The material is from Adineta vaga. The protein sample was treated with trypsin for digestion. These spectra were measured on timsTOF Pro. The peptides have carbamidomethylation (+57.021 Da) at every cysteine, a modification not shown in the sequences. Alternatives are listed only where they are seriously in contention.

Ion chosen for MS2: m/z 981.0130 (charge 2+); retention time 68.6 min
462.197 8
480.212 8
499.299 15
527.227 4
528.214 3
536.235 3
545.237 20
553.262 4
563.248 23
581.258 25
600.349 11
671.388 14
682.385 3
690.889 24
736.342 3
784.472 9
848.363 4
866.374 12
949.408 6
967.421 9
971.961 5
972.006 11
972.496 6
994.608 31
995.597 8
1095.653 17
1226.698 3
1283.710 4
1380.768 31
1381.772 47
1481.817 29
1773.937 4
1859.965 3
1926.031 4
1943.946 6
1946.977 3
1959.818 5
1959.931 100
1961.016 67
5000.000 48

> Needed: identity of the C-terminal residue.
Arginine, i.e. R.

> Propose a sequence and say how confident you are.
TSSGFTPGMTPIIATPVGAR (very strong)

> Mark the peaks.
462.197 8 b5-H2O
480.212 8 b5
499.299 15 y5
527.227 4 unassigned
528.214 3 unassigned
536.235 3 unassigned
545.237 20 unassigned
553.262 4 a6
563.248 23 b6-H2O
581.258 25 b6
600.349 11 y6
671.388 14 y7
682.385 3 unassigned
690.889 24 y14^2
736.342 3 unassigned
784.472 9 y8
848.363 4 b9-H2O
866.374 12 b9
949.408 6 b10-H2O
967.421 9 b10
971.961 5 unassigned
972.006 11 parent-H2O^2
972.496 6 parent-NH3^2
994.608 31 y10
995.597 8 unassigned
1095.653 17 y11
1226.698 3 y12
1283.710 4 y13
1380.768 31 y14
1381.772 47 y14 iso1
1481.817 29 y15
1773.937 4 unassigned
1859.965 3 y19
1926.031 4 unassigned
1943.946 6 unassigned
1946.977 3 unassigned
1959.818 5 unassigned
1959.931 100 unassigned
1961.016 67 parent
5000.000 48 unassigned

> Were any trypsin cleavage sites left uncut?
Missed sites: 0.

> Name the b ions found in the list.
b5, b6, b9 and b10.

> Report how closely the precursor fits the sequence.
The calculated m/z is 981.0117, so the error is +1.4 ppm.